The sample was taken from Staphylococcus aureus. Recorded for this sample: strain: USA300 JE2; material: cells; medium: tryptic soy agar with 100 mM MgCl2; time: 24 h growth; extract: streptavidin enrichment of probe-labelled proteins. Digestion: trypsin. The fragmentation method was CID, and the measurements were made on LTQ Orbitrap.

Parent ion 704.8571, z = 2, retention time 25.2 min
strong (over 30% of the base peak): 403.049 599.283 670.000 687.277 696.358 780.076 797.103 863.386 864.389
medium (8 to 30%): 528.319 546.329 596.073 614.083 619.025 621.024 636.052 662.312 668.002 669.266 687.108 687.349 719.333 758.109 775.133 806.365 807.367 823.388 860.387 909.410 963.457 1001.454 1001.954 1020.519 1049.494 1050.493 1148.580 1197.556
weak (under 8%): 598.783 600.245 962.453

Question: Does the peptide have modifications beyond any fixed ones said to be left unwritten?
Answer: No, nothing to report.

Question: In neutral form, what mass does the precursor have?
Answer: Mass (neutral) 1407.700 Da, computed as (m/z − 1.00728) × 2.

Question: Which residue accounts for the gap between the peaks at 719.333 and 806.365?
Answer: That is a gap of 87.032, so it matches serine (S) (residue mass 87.032).

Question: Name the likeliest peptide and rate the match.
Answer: VIFSVGSGGNTGADK (prob. 99%)

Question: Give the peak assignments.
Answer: y7 at 662.312; y8 +G at 719.333; y9 +S at 806.365; y10 +G at 863.386; y11 +V at 962.453; y12 +S at 1049.494; y13^2 +F at 598.783; b5 at 546.329; b5-18 at 528.319; y11 iso1 at 963.457

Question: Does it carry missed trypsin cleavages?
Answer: Count: 0.

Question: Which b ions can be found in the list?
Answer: b5.